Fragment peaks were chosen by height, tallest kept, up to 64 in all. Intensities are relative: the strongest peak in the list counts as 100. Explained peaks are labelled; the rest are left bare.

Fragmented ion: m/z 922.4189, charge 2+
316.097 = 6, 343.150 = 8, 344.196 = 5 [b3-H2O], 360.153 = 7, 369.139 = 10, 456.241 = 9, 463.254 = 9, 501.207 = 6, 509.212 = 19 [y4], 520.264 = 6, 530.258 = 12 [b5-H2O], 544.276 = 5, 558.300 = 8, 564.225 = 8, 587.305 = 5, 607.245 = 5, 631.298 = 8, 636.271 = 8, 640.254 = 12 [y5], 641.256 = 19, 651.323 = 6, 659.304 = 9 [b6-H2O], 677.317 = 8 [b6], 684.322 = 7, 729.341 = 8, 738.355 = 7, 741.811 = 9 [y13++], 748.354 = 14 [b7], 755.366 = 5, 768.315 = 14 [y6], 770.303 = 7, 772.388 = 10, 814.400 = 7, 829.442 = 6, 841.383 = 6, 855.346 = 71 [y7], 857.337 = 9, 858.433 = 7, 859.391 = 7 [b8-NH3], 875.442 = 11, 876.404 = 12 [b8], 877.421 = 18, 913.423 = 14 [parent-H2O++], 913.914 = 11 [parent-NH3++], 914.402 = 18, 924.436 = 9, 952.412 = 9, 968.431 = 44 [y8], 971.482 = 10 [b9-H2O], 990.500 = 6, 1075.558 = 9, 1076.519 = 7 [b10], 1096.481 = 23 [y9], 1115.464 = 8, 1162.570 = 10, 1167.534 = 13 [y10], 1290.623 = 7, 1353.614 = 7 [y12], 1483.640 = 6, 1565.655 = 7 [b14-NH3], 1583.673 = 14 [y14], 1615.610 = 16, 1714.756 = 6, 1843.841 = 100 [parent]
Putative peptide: IFTEGEAQISQMC[+57.0215]SSR (firm)
Calculated monoisotopic mass: 1842.8240 Da
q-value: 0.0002
Protein: Chordin-like protein 1 (CHRDL1, Q9BU40)
Taxon: Homo sapiens

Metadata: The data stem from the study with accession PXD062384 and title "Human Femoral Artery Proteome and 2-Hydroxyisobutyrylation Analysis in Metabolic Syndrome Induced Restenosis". Material from Homo sapiens was analysed. Tissue ground in liquid nitrogen, lysed in Triton X-100 buffer with protease inhibitors, acetone precipitated, trypsin digested, reduced and alkylated, desalted on Strata X SPE; Khib peptide enrichment for the modification analysis; timsTOF Pro LC-MS/MS. Cleavage enzyme: trypsin. MS/MS acquired on timsTOF Pro. Processing: isotope clusters collapsed and converted to charge 1; other peaks left as measured.